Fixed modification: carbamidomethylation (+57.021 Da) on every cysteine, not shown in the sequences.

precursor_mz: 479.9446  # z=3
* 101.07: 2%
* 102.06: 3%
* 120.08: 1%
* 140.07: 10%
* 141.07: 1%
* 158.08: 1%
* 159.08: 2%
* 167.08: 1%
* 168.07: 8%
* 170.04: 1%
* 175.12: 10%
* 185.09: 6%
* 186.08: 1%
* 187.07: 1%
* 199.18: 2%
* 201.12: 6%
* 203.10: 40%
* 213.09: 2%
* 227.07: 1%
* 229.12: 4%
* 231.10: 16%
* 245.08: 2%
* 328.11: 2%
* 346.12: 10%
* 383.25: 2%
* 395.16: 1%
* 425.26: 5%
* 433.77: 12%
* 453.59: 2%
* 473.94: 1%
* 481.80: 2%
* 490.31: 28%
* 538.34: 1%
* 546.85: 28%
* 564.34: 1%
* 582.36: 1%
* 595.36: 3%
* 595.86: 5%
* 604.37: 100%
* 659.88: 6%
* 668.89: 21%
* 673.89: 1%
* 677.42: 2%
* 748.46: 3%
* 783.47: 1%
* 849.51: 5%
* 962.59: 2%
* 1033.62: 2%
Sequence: TEDIITAIRHLR, probability 99%
Mods: none
Molecular formula: C62H108N20O19
Calculated mass: 1436.8100 Da
Protein: 4-hydroxyphenylpyruvate dioxygenase (HPD, P32754)
Residues: 271-282
Taxon: Homo sapiens
Observed mass: 1436.812 Da
Fragment annotation: 604.37 (y10++) | 203.10 (a2+) | 490.31 (y8++) | 546.85 (y9++) | 668.89 (y11++) | 231.10 (b2+) | 433.77 (y7++) | 175.12 (y1+) | 346.12 (b3+) | 659.88 (y11-H2O++) | 201.12 (internal DI-CO) | 595.86 (y10-NH3++) | 849.51 (y7-NH3+) | 425.26 (y3+) | 229.12 (internal DI) | 102.06 (immonium E) | 595.36 (y10-H2O++) | 748.46 (y6-NH3+) | 383.25 (y6++) | 481.80 (y8-NH3++) | 213.09 (b2-H2O+) | 328.11 (b3-H2O+) | 245.08 (internal ED) | 962.59 (y8-NH3+) | 677.42 (y5-NH3+) | 564.34 (y4-NH3+) | 538.34 (y9-NH3++) | 473.94 (precursor-H2O+++) | 227.07 (internal ED-H2O)

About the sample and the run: Sample from Homo sapiens. Sample details: method: Q Exactive, LC-MS/MS. Enzyme used for proteolysis: trypsin. Fragment ions were generated by HCD.